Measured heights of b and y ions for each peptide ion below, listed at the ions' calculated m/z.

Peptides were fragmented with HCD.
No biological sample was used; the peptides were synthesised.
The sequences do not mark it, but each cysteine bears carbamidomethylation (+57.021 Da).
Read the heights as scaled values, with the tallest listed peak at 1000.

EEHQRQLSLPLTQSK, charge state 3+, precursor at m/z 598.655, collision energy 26
[673.3879,1000] = y6+
[337.1976,461] = y6++
[504.7465,371] = b8++
[561.2885,303] = b9++
[461.2305,202] = b7++
[699.9068,202] = y12++
[873.5040,169] = y8+
[768.4363,146] = y13++
[404.6884,124] = b6++
[635.8775,112] = y11++
[786.4720,101] = y7+
[1121.5698,101] = b9+
[234.1448,90] = y2+
[463.2511,90] = y4+
[393.7396,56] = y7++
[576.3351,56] = y5+
[147.1128,45] = y1+
[396.1514,45] = b3+
[666.3569,45] = b11++
[609.8149,34] = b10++
[1008.4857,34] = b8+
[259.0925,22] = b2+
[340.6592,22] = b5++
[362.2034,22] = y3+
[524.2100,22] = b4+
[716.8808,22] = b12++
[824.4261,22] = b14++
[986.5881,22] = y9+
[680.3110,11] = b5+
[780.9101,11] = b13++
[921.4537,11] = b7+

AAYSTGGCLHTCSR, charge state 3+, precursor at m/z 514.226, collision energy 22
[618.2664,1000] = y11++
[699.7981,850] = y12++
[574.7504,530] = y10++
[524.2266,370] = y9++
[467.2051,230] = y7++
[143.0815,160] = b2+
[306.1448,100] = b3+
[735.3167,80] = y13++
[495.7159,60] = y8++
[393.1768,50] = b4+
[660.2882,30] = y5+
[494.2245,20] = b5+
[523.2293,20] = y4+

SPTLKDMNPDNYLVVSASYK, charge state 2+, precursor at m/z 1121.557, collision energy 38
[555.2773,1000] = y5+
[654.3457,690] = y6+
[397.2082,550] = y3+
[286.1397,510] = b3+
[147.1128,470] = y1+
[185.0921,440] = b2+
[310.1761,420] = y2+
[642.3457,400] = b6+
[688.8112,370] = b12++
[468.2453,350] = y4+
[753.4141,330] = y7+
[1355.6842,270] = y12+
[399.2238,260] = b4+
[887.4291,160] = b8+
[607.2795,110] = b11++
[527.3188,100] = b5+
[1029.5615,100] = y9+
[773.3862,90] = b7+

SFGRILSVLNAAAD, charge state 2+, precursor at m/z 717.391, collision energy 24
[579.8351,1000] = b11++
[615.3537,510] = b12++
[544.3166,360] = b10++
[860.4988,250] = b8+
[973.5829,220] = b9+
[674.3984,200] = b6+
[205.0819,190] = y2+
[650.8723,180] = b13++
[1158.6630,160] = b11+
[574.2831,120] = y6+
[276.1190,110] = y3+
[1087.6259,110] = b10+
[1229.7001,110] = b12+
[461.1991,80] = y5+
[347.1561,70] = y4+
[487.2951,60] = b9++
[761.4304,60] = b7+
[571.8300,50] = y11++
[561.3143,40] = b5+
[760.3835,40] = y8+
[134.0448,30] = y1+
[235.1077,20] = b2+
[430.7531,20] = b8++
[448.2303,20] = b4+
[673.3515,20] = y7+
[873.4677,10] = y9+
[1199.6743,10] = y12+

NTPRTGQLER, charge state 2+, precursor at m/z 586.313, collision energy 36
[175.1190,1000] = y1+
[997.5061,371] = b9+
[478.7672,351] = y8++
[703.3734,289] = y6+
[216.0979,186] = b2+
[602.3256,186] = y5+
[868.4636,134] = b8+
[755.3795,124] = b7+
[529.2911,41] = y9++
[417.2456,31] = y3+
[469.2518,31] = b4+
[545.3042,31] = y4+
[304.1616,21] = y2+
[499.2567,21] = b9++
[627.3209,21] = b6+
[956.5272,21] = y8+

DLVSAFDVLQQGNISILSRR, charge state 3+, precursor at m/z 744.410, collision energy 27
[952.5211,1000] = y17++
[873.4865,400] = y15++
[229.1183,347] = b2+
[1002.0552,284] = y18++
[909.0051,232] = y16++
[799.9523,200] = y14++
[328.1867,116] = b3+
[692.9046,105] = y12++
[742.4388,105] = y13++
[636.3625,63] = y11++
[415.2187,32] = b4+
[486.2558,21] = b5+
[508.3040,21] = y9++
[572.3333,21] = y10++
[633.3243,11] = b6+

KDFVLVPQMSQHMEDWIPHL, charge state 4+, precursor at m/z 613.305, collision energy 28
[583.6010,1000] = y14+++
[603.3501,590] = b5+
[366.2136,460] = y3+
[702.4185,380] = b6+
[874.8978,380] = y14++
[762.3421,150] = y12++
[490.2660,110] = b4+
[269.1608,80] = y2+
[696.8219,60] = y11++
[826.3714,50] = y13++
[244.1292,40] = b2+
[665.3770,40] = y5+
[132.1019,30] = y1+
[479.2976,30] = y4+
[909.4465,30] = y7+
[391.1976,20] = b3+
[780.4039,20] = y6+
[927.5298,20] = b8+
[1040.4869,20] = y8+
[302.1787,10] = b5++
[589.2766,10] = y9++
[616.6238,10] = y15+++